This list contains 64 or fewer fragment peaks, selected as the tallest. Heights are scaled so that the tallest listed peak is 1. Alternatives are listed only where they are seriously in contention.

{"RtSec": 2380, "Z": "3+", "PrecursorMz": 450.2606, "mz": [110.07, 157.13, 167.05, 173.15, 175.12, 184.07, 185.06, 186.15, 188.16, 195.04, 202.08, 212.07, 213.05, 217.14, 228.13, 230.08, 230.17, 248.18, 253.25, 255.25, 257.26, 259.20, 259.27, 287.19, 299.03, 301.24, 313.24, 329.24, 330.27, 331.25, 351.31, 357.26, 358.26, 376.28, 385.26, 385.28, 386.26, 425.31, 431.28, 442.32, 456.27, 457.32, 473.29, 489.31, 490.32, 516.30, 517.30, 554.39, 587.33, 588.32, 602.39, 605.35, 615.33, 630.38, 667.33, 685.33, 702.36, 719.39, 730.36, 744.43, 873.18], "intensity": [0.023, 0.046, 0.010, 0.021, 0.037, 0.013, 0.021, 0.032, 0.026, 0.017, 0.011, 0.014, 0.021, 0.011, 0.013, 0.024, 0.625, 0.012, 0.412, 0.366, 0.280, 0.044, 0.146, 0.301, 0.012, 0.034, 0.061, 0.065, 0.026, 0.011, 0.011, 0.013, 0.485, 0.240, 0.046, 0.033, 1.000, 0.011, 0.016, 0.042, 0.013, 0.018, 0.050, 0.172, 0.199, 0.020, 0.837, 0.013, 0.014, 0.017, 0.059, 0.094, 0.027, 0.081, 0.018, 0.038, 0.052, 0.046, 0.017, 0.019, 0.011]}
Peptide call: [TMT6plex]-GVMLNDNK[TMT6plex]
Assignment confidence: 50%
Close rivals: [TMT6plex]-GVMINDNK[TMT6plex] (50%)
Mass alone cannot separate the I and L versions.
Precursor neutral mass: 1347.760 Da
Assigned peaks for the leading candidate:
386.26 b2
517.30 b3
230.17 intact tag
358.26 a2
287.19 b1
376.28 y1
490.32 y2
489.31 a3
605.35 y3
630.38 b4
602.39 a4
702.36 y4-NH3
473.29 y2-NH3
719.39 y4
259.20 a1
230.08 int. ND
744.43 b5
588.32 y3-NH3
587.33 y3-H2O
228.13 int. LN
202.08 int. ND-CO

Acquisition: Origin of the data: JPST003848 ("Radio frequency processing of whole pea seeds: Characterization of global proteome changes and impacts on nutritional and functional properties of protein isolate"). The biological material was derived from Lathyrus oleraceus subsp. oleraceus. The sample: material: seed protein isolate. Protein digestion was performed with trypsin. What were the spectra measured on? Q Exactive.